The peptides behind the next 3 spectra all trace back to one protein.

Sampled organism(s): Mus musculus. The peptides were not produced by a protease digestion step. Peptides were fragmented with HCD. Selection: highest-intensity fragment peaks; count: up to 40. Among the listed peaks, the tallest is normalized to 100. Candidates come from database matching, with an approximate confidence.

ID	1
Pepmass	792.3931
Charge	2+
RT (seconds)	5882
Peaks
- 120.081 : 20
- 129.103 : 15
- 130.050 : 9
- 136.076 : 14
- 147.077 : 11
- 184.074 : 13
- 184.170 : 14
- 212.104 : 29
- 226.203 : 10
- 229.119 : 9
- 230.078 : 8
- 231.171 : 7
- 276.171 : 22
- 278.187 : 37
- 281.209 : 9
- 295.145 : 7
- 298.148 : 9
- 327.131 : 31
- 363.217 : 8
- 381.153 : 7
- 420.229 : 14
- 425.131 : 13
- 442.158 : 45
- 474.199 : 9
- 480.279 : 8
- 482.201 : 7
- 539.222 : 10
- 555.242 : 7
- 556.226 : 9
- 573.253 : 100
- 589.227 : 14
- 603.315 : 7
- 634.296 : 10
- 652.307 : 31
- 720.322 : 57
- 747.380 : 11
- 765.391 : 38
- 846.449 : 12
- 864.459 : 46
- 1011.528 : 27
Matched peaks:
573.253 → y5
720.322 → y6 +F
381.153 → b4
482.201 → b5 +T
539.222 → b6 +G
652.307 → b7 +I
765.391 → b8 +L
864.459 → b9 +V
1011.528 → b10 +F
229.119 → y2-H2O
555.242 → y5-H2O
556.226 → y5-NH3
634.296 → b7-H2O
747.380 → b8-H2O
846.449 → b9-H2O
212.104 → internal PN
230.078 → internal ND
327.131 → internal PND
442.158 → internal PNDD
474.199 → internal FPND
120.081 → immonium F
Candidate sequences:
#1 DHGATGILVFPNDDL	99%

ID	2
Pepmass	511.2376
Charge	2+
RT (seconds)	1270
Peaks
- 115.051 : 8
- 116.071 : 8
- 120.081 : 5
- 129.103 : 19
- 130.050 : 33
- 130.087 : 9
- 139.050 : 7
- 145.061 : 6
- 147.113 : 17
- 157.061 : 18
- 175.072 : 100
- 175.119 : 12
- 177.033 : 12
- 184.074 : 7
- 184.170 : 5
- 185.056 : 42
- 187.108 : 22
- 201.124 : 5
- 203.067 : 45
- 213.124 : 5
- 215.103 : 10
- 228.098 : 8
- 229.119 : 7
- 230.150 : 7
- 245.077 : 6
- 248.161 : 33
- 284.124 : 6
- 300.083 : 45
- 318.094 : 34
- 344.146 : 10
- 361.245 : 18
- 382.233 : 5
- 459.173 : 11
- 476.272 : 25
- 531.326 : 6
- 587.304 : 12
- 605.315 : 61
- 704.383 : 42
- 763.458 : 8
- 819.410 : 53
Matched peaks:
147.113 → y1 +K
248.161 → y2 +T
361.245 → y3 +L
476.272 → y4 +D
605.315 → y5 +E
704.383 → y6 +V
819.410 → y7 +D
203.067 → b2 +DS
318.094 → b3 +D
129.103 → y1-H2O
130.087 → y1-NH3
230.150 → y2-H2O
587.304 → y5-H2O
185.056 → b2-H2O
300.083 → b3-H2O
175.072 → a2
187.108 → internal DV-CO
201.124 → internal VE-CO
215.103 → internal DV
229.119 → internal VE
245.077 → internal ED
344.146 → internal DVE
459.173 → internal DVED
Candidate sequences:
#1 DSDVEDLTK	99%

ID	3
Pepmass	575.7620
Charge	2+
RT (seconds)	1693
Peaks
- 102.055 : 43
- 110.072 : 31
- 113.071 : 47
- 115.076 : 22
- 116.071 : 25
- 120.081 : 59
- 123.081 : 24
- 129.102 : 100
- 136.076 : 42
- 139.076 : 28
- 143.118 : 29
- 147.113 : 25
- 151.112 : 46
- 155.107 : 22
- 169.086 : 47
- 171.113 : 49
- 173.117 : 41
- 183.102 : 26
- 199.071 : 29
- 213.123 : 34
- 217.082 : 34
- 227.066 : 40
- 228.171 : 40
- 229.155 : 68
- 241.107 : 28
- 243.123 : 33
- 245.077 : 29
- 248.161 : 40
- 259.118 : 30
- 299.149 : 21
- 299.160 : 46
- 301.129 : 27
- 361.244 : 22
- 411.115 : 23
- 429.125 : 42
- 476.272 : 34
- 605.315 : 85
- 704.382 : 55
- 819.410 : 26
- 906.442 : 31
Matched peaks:
147.113 → y1 +K
248.161 → y2 +T
361.244 → y3 +L
476.272 → y4 +D
605.315 → y5 +E
704.382 → y6 +V
819.410 → y7 +D
906.442 → y8 +S
245.077 → b2 +ED
129.102 → y1-H2O
227.066 → b2-H2O
429.125 → b4-H2O
102.055 → a1
217.082 → a2
Candidate sequences:
#1 EDSDVEDLTK	99%

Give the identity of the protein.
Legumain (Lgmn, O89017).

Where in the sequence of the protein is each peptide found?
DHGATGILVFPNDDL (149-163), EDSDVEDLTK (241-250), DSDVEDLTK (242-250).

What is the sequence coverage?
They account for 25 of the protein's 435 residues (6%).